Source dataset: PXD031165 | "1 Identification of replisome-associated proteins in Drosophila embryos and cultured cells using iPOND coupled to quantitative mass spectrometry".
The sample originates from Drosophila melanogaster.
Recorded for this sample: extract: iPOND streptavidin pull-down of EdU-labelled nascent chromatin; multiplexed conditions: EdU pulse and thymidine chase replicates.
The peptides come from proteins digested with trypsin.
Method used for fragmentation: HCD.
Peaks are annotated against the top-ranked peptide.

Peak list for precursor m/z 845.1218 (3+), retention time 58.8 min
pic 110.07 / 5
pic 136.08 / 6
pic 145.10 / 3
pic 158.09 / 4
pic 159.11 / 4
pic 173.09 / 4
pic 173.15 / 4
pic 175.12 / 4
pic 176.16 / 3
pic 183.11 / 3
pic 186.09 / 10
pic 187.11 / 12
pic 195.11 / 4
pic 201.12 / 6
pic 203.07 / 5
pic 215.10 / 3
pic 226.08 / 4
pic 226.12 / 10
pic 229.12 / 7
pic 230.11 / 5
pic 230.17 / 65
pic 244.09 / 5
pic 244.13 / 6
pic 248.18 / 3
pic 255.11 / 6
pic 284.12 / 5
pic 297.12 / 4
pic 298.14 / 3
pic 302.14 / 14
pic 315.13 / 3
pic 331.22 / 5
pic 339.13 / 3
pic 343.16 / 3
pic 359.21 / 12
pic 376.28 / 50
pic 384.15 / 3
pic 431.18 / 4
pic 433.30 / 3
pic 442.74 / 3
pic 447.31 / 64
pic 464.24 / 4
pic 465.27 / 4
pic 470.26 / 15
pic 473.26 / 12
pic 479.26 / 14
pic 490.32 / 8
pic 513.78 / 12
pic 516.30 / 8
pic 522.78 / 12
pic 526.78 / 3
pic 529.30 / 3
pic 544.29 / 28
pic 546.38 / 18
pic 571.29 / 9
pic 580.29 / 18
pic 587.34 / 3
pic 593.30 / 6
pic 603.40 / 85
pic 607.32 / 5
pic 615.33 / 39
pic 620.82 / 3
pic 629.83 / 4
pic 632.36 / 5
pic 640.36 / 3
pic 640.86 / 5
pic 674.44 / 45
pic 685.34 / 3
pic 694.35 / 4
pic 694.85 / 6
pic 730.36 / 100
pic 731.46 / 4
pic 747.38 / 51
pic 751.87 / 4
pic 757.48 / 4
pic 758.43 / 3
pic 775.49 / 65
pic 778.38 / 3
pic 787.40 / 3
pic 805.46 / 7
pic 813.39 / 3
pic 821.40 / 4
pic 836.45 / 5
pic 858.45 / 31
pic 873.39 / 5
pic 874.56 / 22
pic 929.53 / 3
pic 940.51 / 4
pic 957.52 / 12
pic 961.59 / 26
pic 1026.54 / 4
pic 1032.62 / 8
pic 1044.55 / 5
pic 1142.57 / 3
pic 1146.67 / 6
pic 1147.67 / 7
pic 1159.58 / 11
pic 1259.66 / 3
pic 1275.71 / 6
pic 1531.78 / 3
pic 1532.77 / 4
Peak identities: 145.10 int(TA-CO); 158.09 int(NA-CO); 159.11 int(VS-CO); 173.09 int(TA); 183.11 int(VT-H2O); 186.09 int(NA); 187.11 int(VS); 201.12 int(VT); 203.07 int(SD); 215.10 int(DV); 226.08 b_2-H2O; 229.12 int(VE); 230.11 int(TAG); 230.17 tag ion; 244.09 b_2; 284.12 int(VSD-H2O); 297.12 b_3-H2O; 302.14 int(VSD); 315.13 b_3; 343.16 int(VEN); 376.28 y_1; 431.18 int(SDVE); 447.31 y_2; 470.26 b_7-H2O++; 479.26 b_7++; 513.78 b_8-H2O++; 522.78 b_8++; 546.38 y_3; 571.29 b_9-H2O++; 580.29 b_9++; 603.40 y_4; 620.82 b_10-H2O++; 629.83 b_10++; 674.44 y_5; 685.34 b_11-H2O++; 694.35 b_11++; 694.85 b_11++ M+1; 757.48 y_6-H2O; 775.49 y_6; 778.38 b_13-NH3++; 821.40 b_14-H2O++; 858.45 b_6; 874.56 y_7; 929.53 a_7; 957.52 b_7; 961.59 y_8; 1026.54 b_8-H2O; 1032.62 y_9; 1044.55 b_8; 1146.67 y_10; 1147.67 y_10 M+1; 1159.58 b_9; 1275.71 y_11
Peptide: ENAADK(tmt)VSDVENASVTAGVAK(tmt) (0.99)
Modifications: a TMT 6/10/11-plex tag on K6 and a TMT 6/10/11-plex tag on K21 | Calculated mass: 2532.3437 Da | Share of listed intensity explained: 64% | Backbone bonds with an ion: 17 of 20 | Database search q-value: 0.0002 | From protein: Protein DEK (Dek, Q8T0D3) | Protein positions: 19-39 | Organism: Drosophila melanogaster | Observed mass: 2532.344 Da | Residues whose order the peaks leave open: E1-N2, A4-K6